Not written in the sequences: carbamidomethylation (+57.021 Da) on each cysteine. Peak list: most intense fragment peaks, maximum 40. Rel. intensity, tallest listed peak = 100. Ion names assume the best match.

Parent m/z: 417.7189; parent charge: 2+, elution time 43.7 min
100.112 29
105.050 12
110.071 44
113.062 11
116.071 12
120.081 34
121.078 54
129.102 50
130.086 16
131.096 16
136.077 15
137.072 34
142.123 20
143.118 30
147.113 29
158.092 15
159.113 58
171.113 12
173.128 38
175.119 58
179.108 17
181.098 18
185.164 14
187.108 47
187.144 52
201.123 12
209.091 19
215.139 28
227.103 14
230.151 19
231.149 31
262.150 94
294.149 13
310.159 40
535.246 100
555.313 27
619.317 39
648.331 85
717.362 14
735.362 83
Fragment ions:
* 175.119 = y1 +R
* 262.150 = y2 +S
* 535.246 = y5 +GTD
* 648.331 = y6 +L
* 735.362 = y7 +S
* 187.108 = b2 +VS
* 158.092 = y1-NH3
* 159.113 = a2
* 143.118 = LG-CO internal
* 171.113 = LG internal
* 173.128 = SL-CO internal
* 201.123 = SL internal
Match: VSLGTDSR
How sure: 0.99
Calculated mass: 833.4243 Da | Mass error: -1.3 ppm | Bond coverage: 5 of 7 | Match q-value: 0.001 | Taxon: Physcomitrium patens | Order not shown by the fragments: G4-D6

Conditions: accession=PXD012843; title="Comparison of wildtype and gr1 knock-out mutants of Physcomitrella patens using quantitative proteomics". The sample was taken from Physcomitrium patens. Digestion was done with trypsin. Instrument: Q Exactive; fragmentation: HCD.